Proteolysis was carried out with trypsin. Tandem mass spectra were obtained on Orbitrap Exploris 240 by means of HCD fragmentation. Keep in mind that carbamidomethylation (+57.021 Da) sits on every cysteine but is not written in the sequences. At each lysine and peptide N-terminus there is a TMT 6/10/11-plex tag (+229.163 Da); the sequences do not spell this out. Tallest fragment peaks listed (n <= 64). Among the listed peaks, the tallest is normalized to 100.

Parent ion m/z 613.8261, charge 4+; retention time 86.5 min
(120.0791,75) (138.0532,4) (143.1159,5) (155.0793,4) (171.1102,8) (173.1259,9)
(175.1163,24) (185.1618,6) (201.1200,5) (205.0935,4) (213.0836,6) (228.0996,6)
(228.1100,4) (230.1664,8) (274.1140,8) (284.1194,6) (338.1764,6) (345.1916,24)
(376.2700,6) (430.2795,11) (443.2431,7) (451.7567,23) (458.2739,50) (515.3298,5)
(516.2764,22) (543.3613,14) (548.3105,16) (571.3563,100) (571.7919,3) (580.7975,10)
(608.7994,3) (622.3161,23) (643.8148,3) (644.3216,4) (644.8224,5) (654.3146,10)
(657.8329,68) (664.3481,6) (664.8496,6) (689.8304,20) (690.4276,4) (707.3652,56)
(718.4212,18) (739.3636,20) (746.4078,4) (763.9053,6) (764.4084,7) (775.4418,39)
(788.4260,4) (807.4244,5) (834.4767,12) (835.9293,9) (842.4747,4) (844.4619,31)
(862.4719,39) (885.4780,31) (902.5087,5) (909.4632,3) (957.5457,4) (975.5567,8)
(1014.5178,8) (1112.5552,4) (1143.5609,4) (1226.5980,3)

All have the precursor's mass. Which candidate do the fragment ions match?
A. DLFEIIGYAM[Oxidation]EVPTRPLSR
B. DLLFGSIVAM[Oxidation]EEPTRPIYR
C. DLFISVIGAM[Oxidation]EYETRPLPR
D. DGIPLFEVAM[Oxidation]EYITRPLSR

(B)

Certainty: 0.99
Peaks accounted for:
175.1163  y1
338.1764  y2
548.3105  y4
902.5087  y7
451.7567  y7^2
516.2764  y8^2
580.7975  y9^2
654.3146  y10^2
689.8304  y11^2
739.3636  y12^2
345.1916  b1
458.2739  b2
571.3563  b3
718.4212  b4
775.4418  b5
862.4719  b6
975.5567  b7
788.4260  y6-17
885.4780  y7-17
443.2431  y7-17^2
1014.5178  y8-17
1143.5609  y9-17
571.7919  y9-18^2
622.3161  y10-64^2
657.8329  y11-64^2
707.3652  y12-64^2
844.4619  b6-18
957.5457  b7-18
430.2795  a2
543.3613  a3
690.4276  a4
834.4767  a6
143.1159  internal-VA-28
171.1102  internal-VA
173.1259  internal-SI-28
201.1200  internal-SI
205.0935  internal-FG
120.0791  immonium F
230.1664  cleaved tag